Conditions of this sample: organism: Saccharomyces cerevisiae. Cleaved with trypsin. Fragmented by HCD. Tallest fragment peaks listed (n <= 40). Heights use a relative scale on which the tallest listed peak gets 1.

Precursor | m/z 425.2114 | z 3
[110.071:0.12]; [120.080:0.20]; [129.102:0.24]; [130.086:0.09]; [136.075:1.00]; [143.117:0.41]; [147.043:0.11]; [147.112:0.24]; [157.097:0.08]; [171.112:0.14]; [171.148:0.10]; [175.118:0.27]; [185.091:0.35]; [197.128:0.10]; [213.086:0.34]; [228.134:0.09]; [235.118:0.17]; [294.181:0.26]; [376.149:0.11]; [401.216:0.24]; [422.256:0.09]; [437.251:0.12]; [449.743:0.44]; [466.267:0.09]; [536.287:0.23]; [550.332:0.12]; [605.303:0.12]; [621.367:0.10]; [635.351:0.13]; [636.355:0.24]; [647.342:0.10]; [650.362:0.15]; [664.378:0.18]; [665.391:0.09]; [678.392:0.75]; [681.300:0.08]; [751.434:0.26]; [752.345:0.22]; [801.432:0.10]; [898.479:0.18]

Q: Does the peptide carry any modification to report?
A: No, nothing to report.

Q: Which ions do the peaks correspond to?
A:
147.112 y1+ +K
294.181 y2+ +F
801.432 y6+
401.216 y6++
898.479 y7+ +P
449.743 y7++
376.149 b3+ +YPD
129.102 y1-H2O+
130.086 y1-NH3+
647.342 y5-NH3+
605.303 internal-PHQLE
110.071 imm. H
120.080 imm. F
136.075 imm. Y

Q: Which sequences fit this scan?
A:
#1 YPDPHQLEFK	0.99

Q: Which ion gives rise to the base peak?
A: m/z 136.075 is identified as imm. Y, representing the immonium ion of tyrosine.

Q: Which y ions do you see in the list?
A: y1, y2, y6 and y7.

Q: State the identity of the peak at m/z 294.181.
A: Ion y2+ is the peak at m/z 294.181: the last 2 residues (FK), charge 1+.